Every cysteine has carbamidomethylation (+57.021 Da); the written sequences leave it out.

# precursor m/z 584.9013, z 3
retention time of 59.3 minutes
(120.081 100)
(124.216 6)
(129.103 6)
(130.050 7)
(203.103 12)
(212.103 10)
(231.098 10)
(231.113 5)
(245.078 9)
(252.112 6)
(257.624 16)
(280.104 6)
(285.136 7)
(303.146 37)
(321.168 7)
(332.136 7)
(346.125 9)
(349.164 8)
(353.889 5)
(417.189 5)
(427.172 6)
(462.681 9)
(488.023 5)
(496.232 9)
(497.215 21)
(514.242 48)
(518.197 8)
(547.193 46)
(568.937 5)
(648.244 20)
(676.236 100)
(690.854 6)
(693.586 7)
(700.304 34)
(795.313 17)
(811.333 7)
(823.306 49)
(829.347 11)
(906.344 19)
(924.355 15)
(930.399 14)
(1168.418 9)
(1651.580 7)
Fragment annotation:
303.146	y2 +HF
417.189	y3 +N
514.242	y4 +P
257.624	y4 2+
700.304	y6 +DA
829.347	y7 +E
930.399	y8 +T
547.193	b4
676.236	b5 +E
823.306	b6 +F
924.355	b7 +T
462.681	b7 2+
1168.418	b9 +ED
285.136	y2-H2O
496.232	y4-H2O
497.215	y4-NH3
811.333	y7-H2O
906.344	b7-H2O
518.197	b8-H2O 2+
648.244	a5
795.313	a6
203.103	int TE-CO
212.103	int PN
231.098	int TE
245.078	int DE
252.112	int NH
346.125	int TED
349.164	int PNH
120.081	imm F
Sequence: DRCDEFTEDAPNHF (confidence 0.99)
Mods: only the fixed ones
Monoisotopic mass: 1751.6846 Da
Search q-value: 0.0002
Source protein: SPARC (LOC113493345, A0A7E5VFQ8)
Location: 306-319
Taxon: Trichoplusia ni

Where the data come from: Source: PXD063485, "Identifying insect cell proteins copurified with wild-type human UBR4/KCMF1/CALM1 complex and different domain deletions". Sampled organism(s): Trichoplusia ni. Peptides were generated by digestion with Asp-N. MS instrument: Orbitrap Exploris 480 | fragmentation: HCD.